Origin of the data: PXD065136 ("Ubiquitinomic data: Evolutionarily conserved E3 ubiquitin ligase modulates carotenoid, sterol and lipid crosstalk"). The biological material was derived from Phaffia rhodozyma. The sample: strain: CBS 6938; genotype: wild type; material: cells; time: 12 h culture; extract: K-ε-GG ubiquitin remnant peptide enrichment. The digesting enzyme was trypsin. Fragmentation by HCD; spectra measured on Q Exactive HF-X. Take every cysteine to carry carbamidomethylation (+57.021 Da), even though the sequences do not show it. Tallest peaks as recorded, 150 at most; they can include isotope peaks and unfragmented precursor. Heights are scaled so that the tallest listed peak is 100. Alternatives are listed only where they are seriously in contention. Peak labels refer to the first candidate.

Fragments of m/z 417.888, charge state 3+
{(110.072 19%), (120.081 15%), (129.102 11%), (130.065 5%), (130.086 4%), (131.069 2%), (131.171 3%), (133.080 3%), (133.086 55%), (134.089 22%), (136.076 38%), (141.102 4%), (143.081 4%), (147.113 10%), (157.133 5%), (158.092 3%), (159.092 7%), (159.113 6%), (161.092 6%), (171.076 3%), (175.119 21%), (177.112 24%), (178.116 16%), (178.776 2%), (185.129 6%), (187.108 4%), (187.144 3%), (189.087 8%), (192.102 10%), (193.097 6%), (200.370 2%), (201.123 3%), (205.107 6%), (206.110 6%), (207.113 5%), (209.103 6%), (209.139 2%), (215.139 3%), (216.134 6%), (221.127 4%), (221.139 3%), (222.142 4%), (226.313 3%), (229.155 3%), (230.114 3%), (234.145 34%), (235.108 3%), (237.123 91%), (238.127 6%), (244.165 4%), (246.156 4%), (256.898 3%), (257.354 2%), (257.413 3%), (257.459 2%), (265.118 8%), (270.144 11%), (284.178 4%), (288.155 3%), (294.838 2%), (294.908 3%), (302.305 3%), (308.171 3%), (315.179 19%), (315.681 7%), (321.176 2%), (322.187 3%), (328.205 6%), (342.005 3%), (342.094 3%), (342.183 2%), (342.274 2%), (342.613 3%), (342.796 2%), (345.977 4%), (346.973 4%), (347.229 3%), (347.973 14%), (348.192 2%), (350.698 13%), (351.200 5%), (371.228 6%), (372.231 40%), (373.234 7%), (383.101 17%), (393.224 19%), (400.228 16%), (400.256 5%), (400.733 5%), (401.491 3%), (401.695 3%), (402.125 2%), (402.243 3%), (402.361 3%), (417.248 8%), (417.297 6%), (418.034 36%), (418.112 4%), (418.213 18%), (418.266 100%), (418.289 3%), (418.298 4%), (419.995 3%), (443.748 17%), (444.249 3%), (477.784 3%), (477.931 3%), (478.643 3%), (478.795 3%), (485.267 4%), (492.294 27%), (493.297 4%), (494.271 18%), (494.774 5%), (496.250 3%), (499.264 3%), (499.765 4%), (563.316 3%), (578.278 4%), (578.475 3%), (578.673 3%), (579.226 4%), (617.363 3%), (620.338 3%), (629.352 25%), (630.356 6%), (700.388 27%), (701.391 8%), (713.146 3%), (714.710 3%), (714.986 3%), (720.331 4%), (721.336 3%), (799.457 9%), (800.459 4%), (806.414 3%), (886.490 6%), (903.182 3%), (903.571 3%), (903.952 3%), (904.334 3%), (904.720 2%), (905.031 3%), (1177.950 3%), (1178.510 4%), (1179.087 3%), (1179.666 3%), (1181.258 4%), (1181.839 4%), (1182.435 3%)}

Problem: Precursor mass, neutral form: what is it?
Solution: First m/z − 1.00728, then × 3: 1250.642 Da.

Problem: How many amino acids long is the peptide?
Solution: It contains 11 residues.

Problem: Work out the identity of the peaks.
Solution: 175.119 y1 +R, 246.156 y2 +A, 393.224 y3 +F, 492.294 y4 +V, 629.352 y5 +H, 315.179 y5^2+, 700.388 y6 +A, 350.698 y6^2+, 799.457 y7 +V, 400.228 y7^2+, 886.490 y8 +S, 443.748 y8^2+, 494.271 y9^2+ +T, 265.118 b2 +TY, 158.092 y1-NH3, 342.183 y6-NH3^2+, 485.267 y9-H2O^2+, 237.123 a2, 159.113 SV-CO internal, 161.092 TS-CO internal, 171.076 TS-H2O internal, 187.108 SV internal, 189.087 TS internal, 209.103 AH internal, 270.144 TSV-H2O internal, 288.155 TSV internal, 308.171 VAH internal, 110.072 imm. H, 120.081 imm. F, 136.076 imm. Y, 238.127 a2 iso1, 315.681 y5^2+ iso1, 351.200 y6^2+ iso1, 400.733 y7^2+ iso1, 444.249 y8^2+ iso1, 493.297 y4 iso1, 494.774 y9^2+ iso1, 630.356 y5 iso1, 701.391 y6 iso1, 800.459 y7 iso1

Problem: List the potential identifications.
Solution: TYTSVAHVFAR
Confidence: 99%

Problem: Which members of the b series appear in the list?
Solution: b2.

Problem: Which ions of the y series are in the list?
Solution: y1, y2, y3, y4, y5, y6, y7, y8 and y9.

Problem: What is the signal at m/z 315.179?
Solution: Ion: y5^2+. m/z: 315.179. Corresponds to the last 5 residues (HVFAR), charge 2+.